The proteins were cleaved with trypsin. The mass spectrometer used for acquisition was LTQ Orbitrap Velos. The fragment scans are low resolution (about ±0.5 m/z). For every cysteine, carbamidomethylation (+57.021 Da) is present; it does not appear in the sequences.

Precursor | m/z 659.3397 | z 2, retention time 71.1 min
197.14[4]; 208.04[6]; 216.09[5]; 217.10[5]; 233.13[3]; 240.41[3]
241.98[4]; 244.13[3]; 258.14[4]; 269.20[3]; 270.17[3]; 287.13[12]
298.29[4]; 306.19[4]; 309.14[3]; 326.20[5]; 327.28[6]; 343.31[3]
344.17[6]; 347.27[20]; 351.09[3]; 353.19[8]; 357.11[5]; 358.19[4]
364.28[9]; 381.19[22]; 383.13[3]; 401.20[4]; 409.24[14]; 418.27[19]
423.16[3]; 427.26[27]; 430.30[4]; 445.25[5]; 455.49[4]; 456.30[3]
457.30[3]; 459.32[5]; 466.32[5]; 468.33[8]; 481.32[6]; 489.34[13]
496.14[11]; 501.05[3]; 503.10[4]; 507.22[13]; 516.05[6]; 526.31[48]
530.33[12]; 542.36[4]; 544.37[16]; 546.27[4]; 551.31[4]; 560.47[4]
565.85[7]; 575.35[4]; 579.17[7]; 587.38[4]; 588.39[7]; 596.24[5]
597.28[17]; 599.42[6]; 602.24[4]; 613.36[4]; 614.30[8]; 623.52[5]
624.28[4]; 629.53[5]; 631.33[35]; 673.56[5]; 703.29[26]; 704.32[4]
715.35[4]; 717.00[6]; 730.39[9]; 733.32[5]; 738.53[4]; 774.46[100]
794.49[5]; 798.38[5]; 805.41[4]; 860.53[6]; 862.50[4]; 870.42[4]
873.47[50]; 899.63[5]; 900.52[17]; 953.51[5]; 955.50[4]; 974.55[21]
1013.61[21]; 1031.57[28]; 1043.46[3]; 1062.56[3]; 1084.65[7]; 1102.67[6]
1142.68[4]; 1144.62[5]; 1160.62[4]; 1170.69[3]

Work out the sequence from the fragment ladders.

From precursor m/z 659.3397 and charge 2+, the neutral mass comes to 1316.665 Da.

y fragments, read from the C-terminus, starting with one water and one proton (19.018):
y? 347.27: +328.25 = residues left unassigned
y? 418.27: +71.00 = A
y? 489.34: +71.07 = A
y? 588.39: +99.05 = V
y? 703.29: +114.90 = D
y? 774.46: +71.17 = A
y? 873.47: +99.01 = V
y? 974.55: +101.08 = T
y? 1031.57: +57.02 = G
y? 1102.67: +71.10 = A
Gap from the last y ion to MH+: 215.00 = a gap (could be K/Q + S, or N + T, in either order)

Take a proton (1.007) as the start and read the b series from the N-terminus:
b? 216.09: +215.08 = a gap (could be K/Q + S, or N + T, in either order)
b? 287.13: +71.04 = A
b? 344.17: +57.04 = G
b? 445.25: +101.08 = T
b? 544.37: +99.12 = V
b? 730.39: +186.02 = a gap (could be W, or A + D, or E + G, or S + V, in either order)
b? 900.52: +170.13 = a gap (could be A + V, or G + L/I, in either order)

That gives (215.08 Da)AGTVADVAA(328.25 Da); these steps do not settle the rest.

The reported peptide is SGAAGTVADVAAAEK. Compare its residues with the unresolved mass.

SGA weighs 215.091, for the gap of 215.08.
AEK weighs 328.175, for the gap of 328.25.
Total: 1316.657 Da calculated, 1316.665 Da from the precursor.

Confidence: very strong, 99%
Peak labels:
| m/z | ion |
|---|---|
| 216.09 | b3 |
| 258.14 | y2-H2O |
| 269.20 | b4-H2O |
| 287.13 | b4 |
| 326.20 | b5-H2O |
| 344.17 | b5 |
| 347.27 | y3 |
| 401.20 | y4-NH3 |
| 418.27 | y4 |
| 427.26 | b6-H2O |
| 445.25 | b6 |
| 489.34 | y5 |
| 526.31 | b7-H2O |
| 544.37 | b7 |
| 588.39 | y6 |
| 597.28 | b8-H2O |
| 703.29 | y7 |
| 704.32 | y7 M+1 |
| 730.39 | b9 |
| 774.46 | y8 |
| 873.47 | y9 |
| 900.52 | b11 |
| 953.51 | b12-H2O |
| 974.55 | y10 |
| 1013.61 | y11-H2O |
| 1031.57 | y11 |
| 1084.65 | y12-H2O |
| 1102.67 | y12 |